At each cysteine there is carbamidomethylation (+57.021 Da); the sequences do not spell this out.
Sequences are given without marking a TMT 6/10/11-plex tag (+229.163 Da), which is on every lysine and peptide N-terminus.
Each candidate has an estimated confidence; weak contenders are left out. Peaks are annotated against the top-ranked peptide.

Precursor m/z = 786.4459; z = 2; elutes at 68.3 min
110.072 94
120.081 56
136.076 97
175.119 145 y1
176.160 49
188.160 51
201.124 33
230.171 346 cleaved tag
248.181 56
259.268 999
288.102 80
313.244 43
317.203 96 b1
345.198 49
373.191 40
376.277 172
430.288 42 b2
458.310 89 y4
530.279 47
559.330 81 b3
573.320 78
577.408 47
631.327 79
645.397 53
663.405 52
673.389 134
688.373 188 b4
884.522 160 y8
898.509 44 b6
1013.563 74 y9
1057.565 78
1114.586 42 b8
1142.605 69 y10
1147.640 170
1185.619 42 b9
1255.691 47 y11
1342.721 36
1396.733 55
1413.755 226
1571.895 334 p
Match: SIEEPLSEALVR
Certainty: secure, 99%
Other possibilities: none in contention
Mods: only the fixed ones
Molecular formula: C66[13C]4H119N16[15N]O23
Explained intensity: 39%
Bonds covered: 8 of 11
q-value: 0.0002
Species: Bacillus subtilis
Precursor neutral mass: 1570.877 Da
Stretches of unproven order: P5-L6, S7-E8, L10-V11

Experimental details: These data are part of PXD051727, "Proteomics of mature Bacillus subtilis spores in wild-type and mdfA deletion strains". Organism: Bacillus subtilis PY79. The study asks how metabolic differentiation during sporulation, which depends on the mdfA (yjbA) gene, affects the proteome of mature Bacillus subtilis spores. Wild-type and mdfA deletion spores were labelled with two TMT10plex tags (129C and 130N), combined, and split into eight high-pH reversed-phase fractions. The sample: strain: PY79; material: mature spores; extract: high pH reversed-phase peptide fraction; fraction: 2. The proteins were cleaved with trypsin. Instrument: Orbitrap Fusion.